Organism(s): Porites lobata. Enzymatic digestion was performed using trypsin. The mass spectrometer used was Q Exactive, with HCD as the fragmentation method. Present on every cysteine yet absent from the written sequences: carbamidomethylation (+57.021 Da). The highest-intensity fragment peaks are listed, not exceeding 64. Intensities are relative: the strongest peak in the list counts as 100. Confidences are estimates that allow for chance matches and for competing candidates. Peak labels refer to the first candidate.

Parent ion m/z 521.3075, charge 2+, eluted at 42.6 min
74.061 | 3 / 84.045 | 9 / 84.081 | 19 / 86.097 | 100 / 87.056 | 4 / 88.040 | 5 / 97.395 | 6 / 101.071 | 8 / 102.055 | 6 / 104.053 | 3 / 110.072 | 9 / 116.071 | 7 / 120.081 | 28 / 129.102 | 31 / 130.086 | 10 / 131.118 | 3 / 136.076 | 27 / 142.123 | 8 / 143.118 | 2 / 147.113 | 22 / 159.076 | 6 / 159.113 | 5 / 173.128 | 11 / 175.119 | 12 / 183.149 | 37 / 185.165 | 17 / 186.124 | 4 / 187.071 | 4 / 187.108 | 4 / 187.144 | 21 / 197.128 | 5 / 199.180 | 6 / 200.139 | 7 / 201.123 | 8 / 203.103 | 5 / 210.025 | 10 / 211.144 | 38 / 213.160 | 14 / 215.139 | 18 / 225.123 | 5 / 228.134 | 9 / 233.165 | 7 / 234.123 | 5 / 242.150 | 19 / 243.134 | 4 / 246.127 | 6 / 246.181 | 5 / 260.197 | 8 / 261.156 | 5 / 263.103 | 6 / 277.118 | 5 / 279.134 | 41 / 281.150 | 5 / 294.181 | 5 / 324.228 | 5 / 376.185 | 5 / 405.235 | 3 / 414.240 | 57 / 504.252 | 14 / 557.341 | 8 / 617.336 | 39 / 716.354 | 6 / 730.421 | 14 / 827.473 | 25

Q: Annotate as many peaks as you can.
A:
86.097 → imm. L/I
414.240 → y7 2+
617.336 → y5
827.473 → y7
187.144 → a2
215.139 → b2
504.252 → y4
730.421 → y6
175.119 → y1
197.128 → b2-H2O
294.181 → b3-H2O
324.228 → PLL internal
87.056 → imm. N
74.061 → imm. T
405.235 → y7-H2O 2+

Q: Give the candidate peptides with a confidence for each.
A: LTPLLTNNR
Confidence: 99%